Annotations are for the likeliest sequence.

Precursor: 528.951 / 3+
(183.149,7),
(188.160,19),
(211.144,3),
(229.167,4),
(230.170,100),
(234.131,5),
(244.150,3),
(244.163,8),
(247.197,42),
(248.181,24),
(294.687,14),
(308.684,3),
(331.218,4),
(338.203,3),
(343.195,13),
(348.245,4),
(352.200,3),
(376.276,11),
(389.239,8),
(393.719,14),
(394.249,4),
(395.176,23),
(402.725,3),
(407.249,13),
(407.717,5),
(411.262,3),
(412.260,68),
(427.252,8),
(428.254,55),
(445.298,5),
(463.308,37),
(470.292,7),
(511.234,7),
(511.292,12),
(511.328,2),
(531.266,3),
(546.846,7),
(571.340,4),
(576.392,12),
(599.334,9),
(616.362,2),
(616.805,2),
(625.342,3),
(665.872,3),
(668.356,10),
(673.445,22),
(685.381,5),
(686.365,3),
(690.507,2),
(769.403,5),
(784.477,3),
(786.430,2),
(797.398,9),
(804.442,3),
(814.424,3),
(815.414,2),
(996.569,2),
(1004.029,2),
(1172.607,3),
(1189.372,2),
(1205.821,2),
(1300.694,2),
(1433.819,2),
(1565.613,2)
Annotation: 230.170 (whole tag); 244.163 (b2++); 308.684 (b3++); 331.218 (b1); 343.195 (b4-H3PO4++); 376.276 (y1); 407.717 (b5-H3PO4++); 445.298 (y2-H2O); 463.308 (y2); 470.292 (b2-NH3); 576.392 (y3); 599.334 (b3-NH3); 616.362 (b3); 673.445 (y4); 685.381 (b4-H3PO4); 784.477 (y5-H2O); 814.424 (b5-H3PO4)
Rank 1: [TMT6plex]-TRES[Phospho]EPLSK[TMT6plex]
Chance of being right: 99%
Elemental formula: C59[13C]8H116N15[15N]2O24P
Calculated monoisotopic mass: 1583.8326 Da
Bonds covered: 7 of 8
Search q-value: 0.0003
Source protein: Monocarboxylate transporter 2 (SLC16A7, O60669)
Protein positions: 445-453
Organism: Homo sapiens

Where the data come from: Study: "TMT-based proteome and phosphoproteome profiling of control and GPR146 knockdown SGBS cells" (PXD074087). Origin (species): Homo sapiens. Conditions of this sample: strain: SGBS; material: preadipocyte cells; extract: TiO2-enriched phosphopeptides; multiplexed conditions: control and GPR146 knockdown, 3 replicates each. Protease: trypsin. The mass spectrometer used was Orbitrap Fusion Lumos, with HCD as the fragmentation method.